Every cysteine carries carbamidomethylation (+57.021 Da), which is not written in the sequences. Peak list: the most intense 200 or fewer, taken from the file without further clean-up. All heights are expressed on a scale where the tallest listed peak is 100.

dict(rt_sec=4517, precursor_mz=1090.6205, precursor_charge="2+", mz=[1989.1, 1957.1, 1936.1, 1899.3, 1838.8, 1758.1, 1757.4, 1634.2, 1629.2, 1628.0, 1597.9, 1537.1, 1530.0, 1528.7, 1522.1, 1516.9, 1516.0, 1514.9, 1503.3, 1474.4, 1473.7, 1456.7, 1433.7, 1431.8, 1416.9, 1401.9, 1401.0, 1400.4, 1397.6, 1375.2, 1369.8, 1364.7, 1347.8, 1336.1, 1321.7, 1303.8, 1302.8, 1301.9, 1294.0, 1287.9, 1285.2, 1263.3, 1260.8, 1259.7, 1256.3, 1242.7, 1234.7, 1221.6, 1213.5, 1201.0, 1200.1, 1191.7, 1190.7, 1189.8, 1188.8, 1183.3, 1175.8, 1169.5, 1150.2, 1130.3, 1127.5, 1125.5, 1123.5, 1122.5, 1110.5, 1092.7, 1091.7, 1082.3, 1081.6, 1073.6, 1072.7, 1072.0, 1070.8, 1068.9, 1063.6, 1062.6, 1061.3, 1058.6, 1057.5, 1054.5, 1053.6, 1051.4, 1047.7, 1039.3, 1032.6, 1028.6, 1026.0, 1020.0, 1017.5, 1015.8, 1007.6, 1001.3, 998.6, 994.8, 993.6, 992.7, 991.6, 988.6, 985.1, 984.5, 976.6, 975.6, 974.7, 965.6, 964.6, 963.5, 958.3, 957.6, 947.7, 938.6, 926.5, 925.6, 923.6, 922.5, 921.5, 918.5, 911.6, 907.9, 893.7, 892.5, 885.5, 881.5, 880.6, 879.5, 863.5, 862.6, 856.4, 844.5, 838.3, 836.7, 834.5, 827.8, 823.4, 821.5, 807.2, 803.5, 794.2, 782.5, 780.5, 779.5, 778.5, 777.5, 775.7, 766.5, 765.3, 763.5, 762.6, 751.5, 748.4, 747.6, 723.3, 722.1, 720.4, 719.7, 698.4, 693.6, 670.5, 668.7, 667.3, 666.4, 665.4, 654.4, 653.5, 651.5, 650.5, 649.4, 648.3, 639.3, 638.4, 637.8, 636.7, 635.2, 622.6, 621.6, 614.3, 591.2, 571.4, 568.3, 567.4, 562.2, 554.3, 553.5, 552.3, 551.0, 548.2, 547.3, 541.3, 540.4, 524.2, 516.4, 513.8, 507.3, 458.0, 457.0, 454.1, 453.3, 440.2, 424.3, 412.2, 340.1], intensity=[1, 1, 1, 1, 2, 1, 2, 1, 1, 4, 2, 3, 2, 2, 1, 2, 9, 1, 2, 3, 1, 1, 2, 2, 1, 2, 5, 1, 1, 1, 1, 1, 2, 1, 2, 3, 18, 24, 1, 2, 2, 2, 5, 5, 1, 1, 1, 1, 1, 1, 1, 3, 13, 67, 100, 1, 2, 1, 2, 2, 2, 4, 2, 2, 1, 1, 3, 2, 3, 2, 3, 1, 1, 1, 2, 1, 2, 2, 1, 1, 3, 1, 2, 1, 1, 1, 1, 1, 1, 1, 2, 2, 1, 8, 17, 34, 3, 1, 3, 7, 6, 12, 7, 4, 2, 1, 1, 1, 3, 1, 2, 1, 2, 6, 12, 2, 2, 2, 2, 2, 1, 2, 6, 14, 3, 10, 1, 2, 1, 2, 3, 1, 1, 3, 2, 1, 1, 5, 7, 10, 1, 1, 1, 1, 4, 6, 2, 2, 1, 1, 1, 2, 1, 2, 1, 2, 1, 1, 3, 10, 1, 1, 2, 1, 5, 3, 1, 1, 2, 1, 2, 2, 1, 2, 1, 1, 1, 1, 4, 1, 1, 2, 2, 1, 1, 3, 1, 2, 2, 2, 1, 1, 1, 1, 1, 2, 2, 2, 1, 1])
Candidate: GGVPIELNVIPGISSSLSLATR, probability 0.99
Mods: none | Chemical formula: C96H166N26O31 | Matched intensity: 55% | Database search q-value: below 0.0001 | Organism: Cutibacterium granulosum | Residues the ladder does not order: G1-I5, P11-I13, S16-L17, S18-R22
Fragment ions:
- 1188.8: y12
- 1189.8: y12 iso1
- 992.7: b10
- 1301.9: y13
- 1302.8: y13 iso1
- 993.6: b10 iso1
- 879.5: b9
- 975.6: b10-NH3
- 921.5: y9
- 666.4: b7
- 862.6: b9-NH3
- 974.7: b10-H2O
- 922.5: y9 iso1
- 763.5: b8-NH3
- 976.6: b10-NH3 iso1
- 880.6: b9 iso1
- 1259.7: b13
- 1401.0: y14
- 1260.8: b13 iso1
- 1628.0: y16
- 863.5: b9-NH3 iso1
- 547.3: y5
- 1072.7: b11-NH3
- 667.3: b7 iso1
- 834.5: y8
- 964.6: a10
- 1401.9: y14 iso1
- 553.5: b6
- 1433.7: b15
- 424.3: b5
- 548.2: y5 iso1

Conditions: The sample was sourced from Cutibacterium granulosum DSM 20700. Cleaved with trypsin. Acquired on Orbitrap Fusion Lumos with CID. Low-resolution MS/MS; allow 0.5 m/z on fragment masses.